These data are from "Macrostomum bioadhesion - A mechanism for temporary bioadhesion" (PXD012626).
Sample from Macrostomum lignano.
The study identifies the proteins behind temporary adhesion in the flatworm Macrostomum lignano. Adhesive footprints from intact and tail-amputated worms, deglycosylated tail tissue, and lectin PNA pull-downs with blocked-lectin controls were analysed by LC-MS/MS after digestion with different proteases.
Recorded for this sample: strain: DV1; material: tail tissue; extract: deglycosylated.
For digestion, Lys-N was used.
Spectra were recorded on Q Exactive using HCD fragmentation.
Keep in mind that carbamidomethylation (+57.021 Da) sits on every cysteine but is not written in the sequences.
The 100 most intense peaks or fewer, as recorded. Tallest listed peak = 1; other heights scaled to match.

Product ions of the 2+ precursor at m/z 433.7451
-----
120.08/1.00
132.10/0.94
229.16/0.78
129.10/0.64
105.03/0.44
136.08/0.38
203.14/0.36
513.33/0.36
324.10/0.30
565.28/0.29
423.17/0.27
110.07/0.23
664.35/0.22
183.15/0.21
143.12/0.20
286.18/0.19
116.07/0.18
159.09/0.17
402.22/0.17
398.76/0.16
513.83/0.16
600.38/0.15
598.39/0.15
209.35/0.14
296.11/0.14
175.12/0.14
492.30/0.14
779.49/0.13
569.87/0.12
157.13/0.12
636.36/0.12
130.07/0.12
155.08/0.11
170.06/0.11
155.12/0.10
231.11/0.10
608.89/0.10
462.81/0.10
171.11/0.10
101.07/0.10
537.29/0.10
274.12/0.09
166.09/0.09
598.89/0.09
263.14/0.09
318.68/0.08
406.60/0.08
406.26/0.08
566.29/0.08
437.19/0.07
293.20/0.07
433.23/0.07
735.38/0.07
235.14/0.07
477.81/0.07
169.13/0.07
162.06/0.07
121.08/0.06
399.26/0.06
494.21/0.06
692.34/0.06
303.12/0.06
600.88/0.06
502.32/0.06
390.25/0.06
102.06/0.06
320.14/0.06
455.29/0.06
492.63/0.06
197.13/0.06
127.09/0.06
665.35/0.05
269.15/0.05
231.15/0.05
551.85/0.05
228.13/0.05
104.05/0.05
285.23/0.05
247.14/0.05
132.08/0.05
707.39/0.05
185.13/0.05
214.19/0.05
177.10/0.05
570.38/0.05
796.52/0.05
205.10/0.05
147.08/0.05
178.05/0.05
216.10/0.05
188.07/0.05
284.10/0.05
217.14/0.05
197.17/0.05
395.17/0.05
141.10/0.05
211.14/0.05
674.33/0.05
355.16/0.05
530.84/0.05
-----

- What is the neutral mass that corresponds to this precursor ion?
  M = (m/z − 1.00728) × 2 = 865.476 Da.

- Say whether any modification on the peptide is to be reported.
  No, none to report.

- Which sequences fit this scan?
  KLCYVAL
P(correct): 95%

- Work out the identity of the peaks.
  y1+: 132.10
y2+: 203.14
b3+: 402.22
b4+: 565.28
b5+: 664.35
b6+: 735.38
y2-H2O+: 185.13
a2+: 214.19
a4+: 537.29
a6+: 707.39
imm. Y: 136.08
b4+ 13C: 566.29
b5+ 13C: 665.35

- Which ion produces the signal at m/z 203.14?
  m/z 203.14 = y2+; the last 2 residues (AL), charge 1+.

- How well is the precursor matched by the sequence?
  The m/z should be 433.7439 in theory, so the error is +2.9 ppm.